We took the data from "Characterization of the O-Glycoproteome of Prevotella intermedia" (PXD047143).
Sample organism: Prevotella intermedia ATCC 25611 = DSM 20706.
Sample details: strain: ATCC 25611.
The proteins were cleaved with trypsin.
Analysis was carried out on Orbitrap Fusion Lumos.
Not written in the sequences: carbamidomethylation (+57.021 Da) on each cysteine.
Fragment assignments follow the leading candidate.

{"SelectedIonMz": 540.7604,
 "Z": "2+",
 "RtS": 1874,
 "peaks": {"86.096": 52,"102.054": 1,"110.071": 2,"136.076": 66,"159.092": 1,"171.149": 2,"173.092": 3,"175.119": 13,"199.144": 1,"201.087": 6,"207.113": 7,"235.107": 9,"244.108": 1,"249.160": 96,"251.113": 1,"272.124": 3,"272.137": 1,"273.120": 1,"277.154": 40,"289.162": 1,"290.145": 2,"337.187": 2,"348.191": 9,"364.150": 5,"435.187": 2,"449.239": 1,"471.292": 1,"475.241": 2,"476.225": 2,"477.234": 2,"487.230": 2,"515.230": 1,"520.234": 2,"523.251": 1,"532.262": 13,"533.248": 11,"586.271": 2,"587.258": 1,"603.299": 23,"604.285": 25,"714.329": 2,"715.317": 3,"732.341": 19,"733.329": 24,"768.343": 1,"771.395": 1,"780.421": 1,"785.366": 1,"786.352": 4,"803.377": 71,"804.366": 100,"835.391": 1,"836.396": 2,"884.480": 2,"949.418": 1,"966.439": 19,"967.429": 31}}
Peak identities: 175.119 y1, 290.145 y2, 476.225 y3, 533.248 y4, 604.285 y5, 733.329 y6, 804.366 y7, 967.429 y8, 277.154 b2, 348.191 b3, 477.234 b4, 272.137 y2-H2O, 273.120 y2-NH3, 587.258 y5-NH3, 715.317 y6-H2O, 786.352 y7-H2O, 949.418 y8-H2O, 249.160 a2, 449.239 a4, 173.092 int AE-CO, 201.087 int AE, 207.113 int YA-CO, 235.107 int YA, 244.108 int GW, 272.124 int AEA, 364.150 int YAE, 435.187 int YAEA, 86.096 immonium L/I, 102.054 immonium E, 136.076 immonium Y, 159.092 immonium W
Possible identities:
#1 LYAEAGWN[+0.9840]R | 0.35
#2 IYAEAGWN[+0.9840]R | 0.35
#3 LYAEAGWNR via the M+1 peak | 0.25